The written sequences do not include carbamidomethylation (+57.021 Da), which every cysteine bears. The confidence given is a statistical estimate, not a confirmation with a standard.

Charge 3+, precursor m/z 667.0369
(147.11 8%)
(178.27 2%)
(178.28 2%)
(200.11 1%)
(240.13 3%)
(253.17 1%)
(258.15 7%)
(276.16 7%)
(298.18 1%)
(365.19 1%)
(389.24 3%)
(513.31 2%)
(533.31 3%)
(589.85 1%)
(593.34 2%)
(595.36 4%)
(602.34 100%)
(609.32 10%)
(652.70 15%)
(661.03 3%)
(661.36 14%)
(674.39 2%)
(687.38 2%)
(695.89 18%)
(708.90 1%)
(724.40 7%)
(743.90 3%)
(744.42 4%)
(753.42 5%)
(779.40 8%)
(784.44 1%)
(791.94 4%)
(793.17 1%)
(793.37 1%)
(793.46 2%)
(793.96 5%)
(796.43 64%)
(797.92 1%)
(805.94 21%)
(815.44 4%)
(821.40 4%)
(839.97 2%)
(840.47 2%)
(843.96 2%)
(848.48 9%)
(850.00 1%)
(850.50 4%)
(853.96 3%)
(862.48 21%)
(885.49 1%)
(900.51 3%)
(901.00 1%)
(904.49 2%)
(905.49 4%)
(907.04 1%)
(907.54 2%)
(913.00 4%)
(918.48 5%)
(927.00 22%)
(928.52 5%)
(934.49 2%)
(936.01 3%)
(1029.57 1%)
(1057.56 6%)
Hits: {"[Carbamyl]-RLSLPADIRIPDGYLEK": "75%"}
Peak identities: 147.11 -> y1 | 276.16 -> y2 | 389.24 -> y3 | 609.32 -> y5 | 821.40 -> y7 | 934.49 -> y8 | 602.34 -> y10^2 | 743.90 -> y13^2 | 843.96 -> y15^2 | 200.11 -> b1 | 513.31 -> b4 | 796.43 -> b7 | 533.31 -> b9^2 | 589.85 -> b10^2 | 695.89 -> b12^2 | 724.40 -> b13^2 | 805.94 -> b14^2 | 862.48 -> b15^2 | 927.00 -> b16^2 | 258.15 -> y2-18 | 593.34 -> b5-17 | 779.40 -> b7-17 | 687.38 -> b12-17^2 | 853.96 -> b15-17^2 | 918.48 -> b16-17^2 | 661.03 -> p-18^3 | 661.36 -> p-17^3 | 298.18 -> int. SLP

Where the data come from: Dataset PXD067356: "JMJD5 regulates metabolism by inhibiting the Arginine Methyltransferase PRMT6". Species in the dataset: Homo sapiens and Mus musculus. Sample conditions: genotype: JMJD5 wild type. Protease used: trypsin. Which instrument and fragmentation? Orbitrap Fusion Lumos and HCD.